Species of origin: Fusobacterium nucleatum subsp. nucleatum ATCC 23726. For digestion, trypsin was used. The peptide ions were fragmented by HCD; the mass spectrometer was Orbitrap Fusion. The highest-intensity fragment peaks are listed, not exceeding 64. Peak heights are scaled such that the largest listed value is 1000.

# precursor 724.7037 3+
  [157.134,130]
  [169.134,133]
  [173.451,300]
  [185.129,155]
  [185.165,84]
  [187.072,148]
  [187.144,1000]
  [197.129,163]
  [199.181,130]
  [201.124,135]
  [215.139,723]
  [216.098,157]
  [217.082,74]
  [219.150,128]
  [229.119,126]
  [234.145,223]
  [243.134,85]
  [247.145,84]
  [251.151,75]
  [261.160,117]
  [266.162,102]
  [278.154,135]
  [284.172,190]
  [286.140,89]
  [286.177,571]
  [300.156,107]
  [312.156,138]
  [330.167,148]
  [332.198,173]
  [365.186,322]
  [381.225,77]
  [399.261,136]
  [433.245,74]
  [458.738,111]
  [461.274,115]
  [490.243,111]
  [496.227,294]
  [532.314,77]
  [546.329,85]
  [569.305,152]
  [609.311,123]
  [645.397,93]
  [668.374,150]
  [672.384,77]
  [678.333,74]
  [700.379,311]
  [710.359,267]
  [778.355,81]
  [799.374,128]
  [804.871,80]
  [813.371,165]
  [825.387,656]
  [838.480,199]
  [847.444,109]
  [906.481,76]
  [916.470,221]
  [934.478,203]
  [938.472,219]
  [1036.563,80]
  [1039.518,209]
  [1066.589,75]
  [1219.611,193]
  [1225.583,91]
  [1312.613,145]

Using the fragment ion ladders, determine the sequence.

Since the precursor at m/z 724.7037 has charge 3+, its neutral mass is 2171.089 Da.

y fragments, read from the C-terminus, starting with one water and one proton (19.018):
y2 278.154: +259.136 = possibly K + M
y3 365.186: +87.032 = S
y4 496.227: +131.041 = M
y5 609.311: +113.084 = L/I
y6 710.359: +101.048 = T
y7 825.387: +115.028 = D
y8 938.472: +113.085 = L/I
y9 1039.518: +101.046 = T
y? 1225.583: +186.065 = possibly W, or A + D, or E + G
y? 1312.613: +87.030 = S
Spacing between the final y ion and MH+: 859.48 = a stretch that the mass alone does not identify

b ions in order from the N-terminus, measured from a proton (1.007):
b2 215.139: +214.132 = possibly L/I + T
b3 286.177: +71.038 = A
b4 399.261: +113.084 = L/I
b5 546.329: +147.068 = F
b6 645.397: +99.068 = V

Joining the ladders at b 645.397 and y 1312.613: 215.09 = possibly N + T, or Q + S

Partial sequence: {214.132}ALFV{215.09}S{186.065}TLDTLMS{259.136}. Read L as L or I.

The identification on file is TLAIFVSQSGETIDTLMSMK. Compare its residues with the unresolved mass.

214.132 Da is TL, whose residues add up to 214.132.
215.09 Da is SQ, whose residues add up to 215.091.
186.065 Da is GE, whose residues add up to 186.064.
259.136 Da is MK, whose residues add up to 259.135.
The whole peptide comes to 2171.085 Da, against 2171.089 measured.

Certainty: 99%
Assigned peaks: 157.13 (LA-CO internal), 185.13 (LA internal), 187.07 (GE internal), 187.14 (a2), 197.13 (b2-H2O), 201.12 (ID-CO internal), 215.14 (b2), 216.10 (SQ internal), 217.08 (DT internal), 219.15 (FV-CO internal), 229.12 (ID internal), 247.15 (FV internal), 261.16 (IF internal), 278.15 (y2), 286.18 (b3), 312.16 (TID-H2O internal), 330.17 (TID internal), 332.20 (AIF internal), 365.19 (y3), 399.26 (b4), 496.23 (y4), 546.33 (b5), 609.31 (y5), 645.40 (b6), 710.36 (y6), 825.39 (y7), 938.47 (y8), 1039.52 (y9), 1225.58 (y11), 1312.61 (y12)